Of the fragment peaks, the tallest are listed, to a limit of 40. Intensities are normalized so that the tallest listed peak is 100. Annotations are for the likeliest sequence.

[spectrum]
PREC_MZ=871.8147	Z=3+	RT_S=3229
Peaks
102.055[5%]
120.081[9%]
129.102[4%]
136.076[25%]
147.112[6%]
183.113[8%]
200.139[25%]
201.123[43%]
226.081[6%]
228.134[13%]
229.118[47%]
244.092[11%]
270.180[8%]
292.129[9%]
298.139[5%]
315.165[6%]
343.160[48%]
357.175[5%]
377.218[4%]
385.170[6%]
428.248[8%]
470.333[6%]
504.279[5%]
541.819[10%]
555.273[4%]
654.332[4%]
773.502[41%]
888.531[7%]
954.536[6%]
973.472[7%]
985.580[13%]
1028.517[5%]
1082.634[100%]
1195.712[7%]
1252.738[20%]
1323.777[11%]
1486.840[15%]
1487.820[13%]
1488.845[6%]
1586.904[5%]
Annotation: none made
Assignment: unassigned

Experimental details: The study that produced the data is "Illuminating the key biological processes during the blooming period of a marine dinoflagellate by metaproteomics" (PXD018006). Source organism: Prorocentrum donghaiense. Sample conditions: material: cells (field phytoplankton); setting: coastal sea, dinoflagellate bloom area; extract: tryptic peptides, high-pH reversed-phase fraction. The protease here was trypsin. Precursors were fragmented using HCD; instrument: Q Exactive HF.